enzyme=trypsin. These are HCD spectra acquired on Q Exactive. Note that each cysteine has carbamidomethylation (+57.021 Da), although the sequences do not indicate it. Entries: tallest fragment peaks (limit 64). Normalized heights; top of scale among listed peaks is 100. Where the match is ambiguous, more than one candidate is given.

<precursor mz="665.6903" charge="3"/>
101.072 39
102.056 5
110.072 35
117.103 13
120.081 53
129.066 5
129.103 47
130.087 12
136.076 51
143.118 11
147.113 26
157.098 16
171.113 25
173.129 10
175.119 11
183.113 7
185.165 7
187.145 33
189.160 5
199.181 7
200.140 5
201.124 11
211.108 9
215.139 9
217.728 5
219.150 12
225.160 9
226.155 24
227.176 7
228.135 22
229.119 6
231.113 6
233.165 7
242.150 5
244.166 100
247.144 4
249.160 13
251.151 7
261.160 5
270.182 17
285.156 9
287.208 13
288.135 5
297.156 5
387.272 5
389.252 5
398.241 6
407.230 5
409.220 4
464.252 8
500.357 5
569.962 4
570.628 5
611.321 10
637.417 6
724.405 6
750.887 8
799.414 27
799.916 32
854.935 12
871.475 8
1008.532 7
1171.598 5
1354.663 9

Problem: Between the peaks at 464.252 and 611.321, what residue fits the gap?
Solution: Subtraction gives 147.069, which matches the residue mass of phenylalanine (F) (147.068).

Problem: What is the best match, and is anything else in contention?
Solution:
- LGVQPSK[GG]YHFLFGYPK - 99%

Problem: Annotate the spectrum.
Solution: 244.166 = y2+, 120.081 = F immonium, 136.076 = Y immonium, 129.103 = y1-H2O+, 101.072 = Q immonium, 110.072 = H immonium, 799.916 = y12++ M+1, 799.414 = y12++, 147.113 = y1+, 171.113 = b2+, 226.155 = y2-H2O+, 228.135 = VQ internal, 270.182 = b3+, 157.098 = GV internal, 130.087 = y1-NH3+, 854.935 = y13-NH3++, 143.118 = a2+, 611.321 = y5+, 285.156 = GVQ internal, 871.475 = y7+, 464.252 = y4+, 750.887 = y11++, 233.165 = FL-CO internal, 1008.532 = y8+, 398.241 = b4+, 724.405 = y6+, 407.230 = y3+, 261.160 = FL internal, 200.140 = VQ-CO internal, 1171.598 = y9+

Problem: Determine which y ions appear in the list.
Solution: y1, y2, y3, y4, y5, y6, y7, y8, y9, y11 and y12.

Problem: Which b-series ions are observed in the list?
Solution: b2, b3 and b4.